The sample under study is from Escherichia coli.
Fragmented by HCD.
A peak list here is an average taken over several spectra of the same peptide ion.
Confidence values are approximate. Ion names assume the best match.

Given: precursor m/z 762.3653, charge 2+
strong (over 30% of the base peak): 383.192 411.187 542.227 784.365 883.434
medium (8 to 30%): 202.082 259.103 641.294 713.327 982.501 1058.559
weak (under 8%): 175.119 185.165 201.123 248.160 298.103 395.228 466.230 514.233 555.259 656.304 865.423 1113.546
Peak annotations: y2 = 248.16 | y3 = 395.23 | y4 = 555.26 | y5 = 656.30 | y6 = 713.33 | y7 = 784.37 | y8 = 883.43 | y9 = 982.50 | y10 = 1113.55 | b3 = 298.10 | b4 = 411.19 | b5 = 542.23 | b6 = 641.29 | y8-H2O = 865.42 | a4 = 383.19 | a5 = 514.23
Top hit: Q(-17.03)ADLMVVAGTC(+57.02)FTK (prob. 99%)
Modified residues: cyclisation to pyroglutamate on Q1 and carbamidomethylation on C11; Matched intensity: 87%; Cleavages seen: 10 of 13; From protein: NADH-quinone oxidoreductase subunit B (nuoB, P0AFC7); Protein positions: 92-105